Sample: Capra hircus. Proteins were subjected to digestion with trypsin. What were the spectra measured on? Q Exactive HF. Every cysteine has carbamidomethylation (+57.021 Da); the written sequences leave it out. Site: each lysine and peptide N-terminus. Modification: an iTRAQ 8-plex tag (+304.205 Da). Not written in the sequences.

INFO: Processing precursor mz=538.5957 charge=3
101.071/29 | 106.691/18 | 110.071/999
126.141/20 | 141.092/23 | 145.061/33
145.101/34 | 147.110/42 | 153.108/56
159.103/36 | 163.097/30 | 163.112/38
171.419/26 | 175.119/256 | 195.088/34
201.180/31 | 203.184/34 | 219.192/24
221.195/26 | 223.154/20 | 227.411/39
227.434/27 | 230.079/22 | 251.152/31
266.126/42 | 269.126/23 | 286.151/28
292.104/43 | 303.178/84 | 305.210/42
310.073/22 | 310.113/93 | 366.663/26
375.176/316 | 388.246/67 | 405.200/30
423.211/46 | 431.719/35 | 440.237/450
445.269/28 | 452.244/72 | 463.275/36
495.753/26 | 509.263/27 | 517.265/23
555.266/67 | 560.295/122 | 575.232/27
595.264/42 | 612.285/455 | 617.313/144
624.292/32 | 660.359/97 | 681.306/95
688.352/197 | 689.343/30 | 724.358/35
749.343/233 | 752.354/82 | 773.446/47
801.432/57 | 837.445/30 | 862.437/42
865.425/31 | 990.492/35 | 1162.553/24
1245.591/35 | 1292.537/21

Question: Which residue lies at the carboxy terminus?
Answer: Arginine (R)

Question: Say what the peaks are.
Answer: y1 (175.119); y2 (303.178); y3 (440.237); y4 (555.266); y5 (612.285); y6 (749.343); y6^2 (375.176); y7 (862.437); y7^2 (431.719); y9 (990.492); y9^2 (495.753); y11 (1162.553); b1 (452.244); b2 (509.263); b3 (624.292); b4 (681.306); b5 (752.354); b6 (865.425); y2-NH3 (286.151); y3-NH3 (423.211); y4-H2O^2 (269.126); y5-NH3 (595.264); y6-NH3^2 (366.663); b2-CH4SO (445.269); b3-CH4SO (560.295); b5-CH4SO (688.352); a5 (724.358); a6 (837.445); precursor-CH4SO^3 (517.265); internal HG (195.088); internal LH-CO (223.154); internal GN(+0.98)G (230.079); internal LH (251.152); internal HQ (266.126); internal HGD (310.113); imm(Q) (101.071); imm(H) (110.071); cleaved tag (305.210)

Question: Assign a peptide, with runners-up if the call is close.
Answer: M(+15.99)GN(+0.98)GALHGDHQR (98%)

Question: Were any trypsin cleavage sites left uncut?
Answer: Zero.